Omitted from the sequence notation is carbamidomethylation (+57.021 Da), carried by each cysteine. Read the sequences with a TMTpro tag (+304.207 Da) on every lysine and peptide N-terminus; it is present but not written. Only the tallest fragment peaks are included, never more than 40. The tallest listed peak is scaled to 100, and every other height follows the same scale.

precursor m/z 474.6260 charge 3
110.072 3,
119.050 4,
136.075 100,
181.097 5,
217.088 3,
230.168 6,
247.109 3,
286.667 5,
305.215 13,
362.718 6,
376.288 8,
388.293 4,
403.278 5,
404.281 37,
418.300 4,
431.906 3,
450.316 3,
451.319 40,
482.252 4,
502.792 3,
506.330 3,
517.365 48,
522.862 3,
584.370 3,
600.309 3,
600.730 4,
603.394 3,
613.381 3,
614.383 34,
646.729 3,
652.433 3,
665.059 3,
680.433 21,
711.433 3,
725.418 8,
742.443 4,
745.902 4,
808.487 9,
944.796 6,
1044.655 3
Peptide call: LTAFAYK 0.75; or anything else 0.25
Peak identities: {"imm Y": 136.075, "tag ion": 305.215, "b_1": 418.300, "y_1": 451.319, "y_6++": 502.792, "y_2": 614.383, "prec++": 711.433, "b_5": 808.487}

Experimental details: Material from Homo sapiens was analysed. Conditions of this sample: run type: fraction series; material: spinal cord tissue; extract: high-pH reversed-phase peptide fraction; fraction: 28. The proteins had been digested by trypsin. The spectra come from Orbitrap Astral, and fragmentation was by HCD.